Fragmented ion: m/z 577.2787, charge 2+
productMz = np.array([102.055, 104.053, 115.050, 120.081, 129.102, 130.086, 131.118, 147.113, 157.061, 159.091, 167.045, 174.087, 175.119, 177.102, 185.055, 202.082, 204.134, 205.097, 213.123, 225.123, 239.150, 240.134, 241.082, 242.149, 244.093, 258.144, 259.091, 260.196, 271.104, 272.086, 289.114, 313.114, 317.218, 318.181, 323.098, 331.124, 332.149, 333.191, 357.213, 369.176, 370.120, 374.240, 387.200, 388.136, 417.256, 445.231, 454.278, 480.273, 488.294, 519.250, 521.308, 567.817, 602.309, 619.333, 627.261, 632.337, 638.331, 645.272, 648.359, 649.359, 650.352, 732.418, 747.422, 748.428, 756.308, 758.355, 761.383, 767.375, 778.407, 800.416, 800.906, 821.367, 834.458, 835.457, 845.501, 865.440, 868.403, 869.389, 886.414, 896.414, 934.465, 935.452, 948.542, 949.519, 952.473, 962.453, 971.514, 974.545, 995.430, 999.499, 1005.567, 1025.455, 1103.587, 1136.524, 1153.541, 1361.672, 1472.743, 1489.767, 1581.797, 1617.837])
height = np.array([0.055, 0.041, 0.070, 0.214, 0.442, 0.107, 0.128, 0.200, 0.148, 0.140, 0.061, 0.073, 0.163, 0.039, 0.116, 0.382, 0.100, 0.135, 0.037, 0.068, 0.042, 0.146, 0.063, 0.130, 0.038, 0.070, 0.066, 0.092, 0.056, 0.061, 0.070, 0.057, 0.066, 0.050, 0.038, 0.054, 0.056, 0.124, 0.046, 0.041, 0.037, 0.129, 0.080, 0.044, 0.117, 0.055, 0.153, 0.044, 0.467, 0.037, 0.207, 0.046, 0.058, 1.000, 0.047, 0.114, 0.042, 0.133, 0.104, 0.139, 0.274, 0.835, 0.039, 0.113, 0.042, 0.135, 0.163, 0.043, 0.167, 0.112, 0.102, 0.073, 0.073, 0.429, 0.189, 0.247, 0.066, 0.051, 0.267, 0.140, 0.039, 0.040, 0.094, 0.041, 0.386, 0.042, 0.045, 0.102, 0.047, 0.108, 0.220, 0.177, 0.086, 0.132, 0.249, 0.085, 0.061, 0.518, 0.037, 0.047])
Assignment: KEEEASFWK
Match confidence: fairly high, 90%
Chemical formula: C53H76N12O17
Monoisotopic mass: 1152.5451 Da
Mass error: -2.0 ppm
Measured neutral mass: 1152.543 Da
Order not fixed by the main ion series: A5-F7
Assignments:
  102.055 Imm-E
  120.081 Imm-F
  129.102 y1-H2O
  130.086 y1-NH3
  147.113 y1
  159.091 Imm-W
  240.134 b2-H2O
  258.144 b2
  333.191 y2
  369.176 b3-H2O
  638.331 y5
  767.375 y6
  821.367 b7
  896.414 y7
  1025.455 y8

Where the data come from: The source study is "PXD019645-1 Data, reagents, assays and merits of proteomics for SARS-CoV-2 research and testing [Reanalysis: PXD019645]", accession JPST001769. Proteins were proteolysed with trypsin. Recorded on Orbitrap Fusion Lumos.